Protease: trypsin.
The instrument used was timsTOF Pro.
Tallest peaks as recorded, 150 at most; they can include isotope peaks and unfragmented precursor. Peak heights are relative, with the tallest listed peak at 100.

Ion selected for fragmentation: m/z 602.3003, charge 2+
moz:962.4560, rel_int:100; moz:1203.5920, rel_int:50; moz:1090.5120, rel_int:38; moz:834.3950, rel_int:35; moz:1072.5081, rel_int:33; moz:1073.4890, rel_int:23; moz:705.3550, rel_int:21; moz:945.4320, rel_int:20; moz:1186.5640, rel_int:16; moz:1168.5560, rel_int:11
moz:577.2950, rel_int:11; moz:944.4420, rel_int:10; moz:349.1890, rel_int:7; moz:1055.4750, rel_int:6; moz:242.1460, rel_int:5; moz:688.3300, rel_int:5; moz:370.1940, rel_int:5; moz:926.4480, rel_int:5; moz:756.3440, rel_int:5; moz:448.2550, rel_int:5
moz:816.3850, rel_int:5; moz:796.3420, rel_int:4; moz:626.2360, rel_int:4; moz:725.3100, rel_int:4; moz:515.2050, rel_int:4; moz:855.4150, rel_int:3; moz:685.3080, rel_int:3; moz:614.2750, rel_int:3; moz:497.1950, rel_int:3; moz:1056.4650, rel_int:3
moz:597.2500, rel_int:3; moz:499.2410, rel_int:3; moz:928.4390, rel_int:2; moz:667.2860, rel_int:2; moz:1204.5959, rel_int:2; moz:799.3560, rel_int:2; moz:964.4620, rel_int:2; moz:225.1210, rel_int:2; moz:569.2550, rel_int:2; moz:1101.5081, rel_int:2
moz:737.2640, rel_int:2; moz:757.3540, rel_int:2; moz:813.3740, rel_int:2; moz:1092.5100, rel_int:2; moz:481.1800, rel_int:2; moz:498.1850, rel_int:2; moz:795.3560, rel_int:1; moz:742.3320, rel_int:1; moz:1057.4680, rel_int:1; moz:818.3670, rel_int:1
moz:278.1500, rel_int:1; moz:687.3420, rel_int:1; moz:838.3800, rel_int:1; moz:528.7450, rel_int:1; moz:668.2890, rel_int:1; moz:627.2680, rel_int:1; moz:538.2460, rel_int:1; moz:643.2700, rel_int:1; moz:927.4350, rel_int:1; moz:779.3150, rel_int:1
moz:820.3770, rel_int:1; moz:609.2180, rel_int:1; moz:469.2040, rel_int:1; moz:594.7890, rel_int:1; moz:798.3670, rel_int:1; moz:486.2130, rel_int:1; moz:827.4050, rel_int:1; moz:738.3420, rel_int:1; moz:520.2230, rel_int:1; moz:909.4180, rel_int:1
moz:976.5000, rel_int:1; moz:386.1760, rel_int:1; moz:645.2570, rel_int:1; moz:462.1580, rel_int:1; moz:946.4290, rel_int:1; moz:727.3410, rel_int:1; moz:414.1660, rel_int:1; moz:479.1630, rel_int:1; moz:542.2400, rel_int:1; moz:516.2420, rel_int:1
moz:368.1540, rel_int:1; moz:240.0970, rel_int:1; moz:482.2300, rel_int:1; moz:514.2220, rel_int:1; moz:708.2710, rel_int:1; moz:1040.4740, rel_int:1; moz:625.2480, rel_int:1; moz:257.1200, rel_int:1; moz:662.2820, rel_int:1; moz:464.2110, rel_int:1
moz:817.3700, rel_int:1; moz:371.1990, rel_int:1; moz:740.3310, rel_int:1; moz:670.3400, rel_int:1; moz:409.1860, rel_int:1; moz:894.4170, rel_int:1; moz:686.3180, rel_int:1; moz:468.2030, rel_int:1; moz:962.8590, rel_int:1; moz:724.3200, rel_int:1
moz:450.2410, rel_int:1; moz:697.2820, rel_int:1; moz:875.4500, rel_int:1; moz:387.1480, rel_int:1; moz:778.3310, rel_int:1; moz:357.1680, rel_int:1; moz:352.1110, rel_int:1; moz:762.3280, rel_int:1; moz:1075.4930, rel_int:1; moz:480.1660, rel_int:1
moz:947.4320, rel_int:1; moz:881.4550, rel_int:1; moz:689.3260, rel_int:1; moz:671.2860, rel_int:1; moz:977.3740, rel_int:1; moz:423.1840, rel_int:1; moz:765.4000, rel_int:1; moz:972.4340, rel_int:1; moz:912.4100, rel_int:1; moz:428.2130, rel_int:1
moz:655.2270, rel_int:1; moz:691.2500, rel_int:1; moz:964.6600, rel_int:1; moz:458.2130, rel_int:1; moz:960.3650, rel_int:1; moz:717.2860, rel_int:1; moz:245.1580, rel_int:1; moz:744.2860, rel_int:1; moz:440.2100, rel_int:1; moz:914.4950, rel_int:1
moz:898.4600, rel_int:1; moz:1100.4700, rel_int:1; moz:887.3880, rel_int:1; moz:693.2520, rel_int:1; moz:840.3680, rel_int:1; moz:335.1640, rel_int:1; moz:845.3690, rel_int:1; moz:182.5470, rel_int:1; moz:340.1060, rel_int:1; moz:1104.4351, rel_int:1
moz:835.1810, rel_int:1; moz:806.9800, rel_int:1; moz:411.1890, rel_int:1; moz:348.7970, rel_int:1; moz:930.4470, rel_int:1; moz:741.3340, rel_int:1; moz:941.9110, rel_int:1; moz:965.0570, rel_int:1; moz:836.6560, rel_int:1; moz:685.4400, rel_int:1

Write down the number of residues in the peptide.
Peptide length = 10 residues.

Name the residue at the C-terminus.
Lysine (K)

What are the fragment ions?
[(278.15, "y2 +MK"), (349.19, "y3 +A"), (448.26, "y4 +V"), (577.30, "y5 +E"), (705.36, "y6 +Q"), (834.40, "y7 +E"), (962.46, "y8 +Q"), (1090.51, "y9 +Q"), (242.15, "b2 +IQ"), (499.24, "b4 +QE"), (756.34, "b6 +QE"), (855.42, "b7 +V"), (926.45, "b8 +A"), (687.34, "y6-H2O"), (688.33, "y6-NH3"), (816.39, "y7-H2O"), (817.37, "y7-NH3"), (409.19, "y7-NH3++"), (944.44, "y8-H2O"), (945.43, "y8-NH3"), (1072.51, "y9-H2O"), (1073.49, "y9-NH3"), (225.12, "b2-NH3"), (738.34, "b6-H2O"), (838.38, "b7-NH3"), (909.42, "b8-NH3"), (1040.47, "b9-NH3"), (898.46, "a8"), (1203.59, "prec"), (257.12, "int. QQ"), (387.15, "int. EQE"), (428.21, "int. QEVA"), (486.21, "int. EQEV"), (514.22, "int. QQEQ"), (515.21, "int. QEQE"), (757.35, "b6 isotope"), (946.43, "y8-NH3 isotope"), (947.43, "y8-NH3 2nd isotope"), (1204.60, "prec isotope")]

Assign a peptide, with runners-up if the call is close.
IQQEQEVAMK, 99%

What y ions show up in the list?
y2, y3, y4, y5, y6, y7, y8 and y9.

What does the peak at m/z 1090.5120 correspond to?
That peak, m/z 1090.5120, is y9: the last 9 residues (QQEQEVAMK), charge 1+.

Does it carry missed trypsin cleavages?
Missed cleavages: none.